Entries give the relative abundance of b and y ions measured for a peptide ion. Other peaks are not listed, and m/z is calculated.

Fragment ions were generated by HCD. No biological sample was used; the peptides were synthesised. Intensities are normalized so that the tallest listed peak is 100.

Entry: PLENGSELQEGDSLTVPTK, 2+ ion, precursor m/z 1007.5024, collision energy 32
mz 1803.861; I 4; label y17
mz 1674.818; I 5; label y16
mz 1560.775; I 5; label y15
mz 1503.754; I 4; label y14
mz 1416.722; I 5; label y13
mz 1287.679; I 11; label y12
mz 1269.559; I 6; label b12
mz 1174.595; I 9; label y11
mz 1097.511; I 6; label b10
mz 1046.536; I 11; label y10
mz 968.468; I 5; label b9
mz 917.494; I 10; label y9
mz 840.410; I 8; label b8
mz 745.445; I 10; label y7
mz 727.326; I 10; label b7
mz 658.413; I 1; label y6
mz 598.283; I 2; label b6
mz 545.329; I 7; label y5
mz 511.251; I 1; label b5
mz 454.230; I 7; label b4
mz 444.282; I 12; label y4
mz 345.213; I 100; label y3
mz 340.187; I 16; label b3
mz 248.160; I 12; label y2
mz 211.144; I 18; label b2
mz 147.113; I 11; label y1

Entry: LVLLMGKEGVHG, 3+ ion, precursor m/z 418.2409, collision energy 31
mz 927.472; I 25; label y9
mz 814.388; I 100; label y8
mz 683.347; I 80; label y7
mz 626.326; I 9; label y6
mz 589.342; I 2; label b11^2
mz 570.316; I 12; label y11^2
mz 520.781; I 46; label y10^2
mz 498.231; I 20; label y5
mz 464.239; I 59; label y9^2
mz 407.697; I 60; label y8^2
mz 369.188; I 19; label y4
mz 342.177; I 15; label y7^2
mz 326.244; I 14; label b3
mz 313.666; I 4; label y6^2
mz 312.167; I 4; label y3
mz 213.160; I 87; label b2
mz 213.098; I 62; label y2

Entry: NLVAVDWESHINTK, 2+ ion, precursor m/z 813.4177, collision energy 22
mz 1398.701; I 29; label y12
mz 1299.633; I 97; label y11
mz 1264.632; I 21; label b11
mz 1228.596; I 60; label y10
mz 1151.548; I 8; label b10
mz 1129.527; I 90; label y9
mz 1014.489; I 44; label b9
mz 828.421; I 30; label y7
mz 699.854; I 75; label y12^2
mz 699.378; I 35; label y6
mz 650.320; I 29; label y11^2
mz 612.335; I 28; label b6
mz 497.308; I 20; label b5
mz 475.287; I 8; label y4
mz 398.240; I 63; label b4
mz 362.203; I 34; label y3
mz 327.203; I 100; label b3
mz 248.160; I 17; label y2
mz 228.134; I 76; label b2
mz 147.113; I 10; label y1

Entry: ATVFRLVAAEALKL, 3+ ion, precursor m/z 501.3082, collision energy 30
mz 1058.599; I 6; label b10
mz 929.557; I 8; label b9
mz 858.520; I 21; label b8
mz 787.482; I 20; label b7
mz 715.940; I 22; label y13^2
mz 715.435; I 32; label y7
mz 688.414; I 26; label b6
mz 665.416; I 100; label y12^2
mz 644.398; I 20; label y6
mz 615.882; I 68; label y11^2
mz 575.330; I 14; label b5
mz 573.361; I 22; label y5
mz 542.348; I 3; label y10^2
mz 444.318; I 20; label y4
mz 429.763; I 5; label b8^2
mz 394.245; I 4; label b7^2
mz 373.281; I 10; label y3
mz 344.711; I 3; label b6^2
mz 322.703; I 5; label y6^2
mz 288.169; I 9; label b5^2
mz 260.197; I 51; label y2
mz 173.092; I 45; label b2
mz 132.102; I 3; label y1

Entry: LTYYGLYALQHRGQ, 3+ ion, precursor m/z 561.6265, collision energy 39
mz 1305.670; I 15; label y11
mz 1142.607; I 51; label y10
mz 1085.585; I 14; label y9
mz 972.501; I 93; label y8
mz 809.438; I 100; label y7
mz 738.401; I 74; label y6
mz 653.339; I 14; label y11^2
mz 625.316; I 70; label y5
mz 571.807; I 22; label y10^2
mz 543.296; I 7; label y9^2
mz 497.258; I 63; label y4
mz 486.754; I 26; label y8^2
mz 405.222; I 32; label y7^2
mz 369.704; I 8; label y6^2
mz 360.199; I 39; label y3
mz 249.133; I 2; label y4^2
mz 215.139; I 32; label b2
mz 147.076; I 12; label y1

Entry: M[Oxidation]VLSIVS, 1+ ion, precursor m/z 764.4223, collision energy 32
mz 659.380; I 1; label b6
mz 560.311; I 6; label b5
mz 518.318; I 1; label y5
mz 447.227; I 28; label b4
mz 360.195; I 100; label b3
mz 247.111; I 71; label b2
mz 205.118; I 4; label y2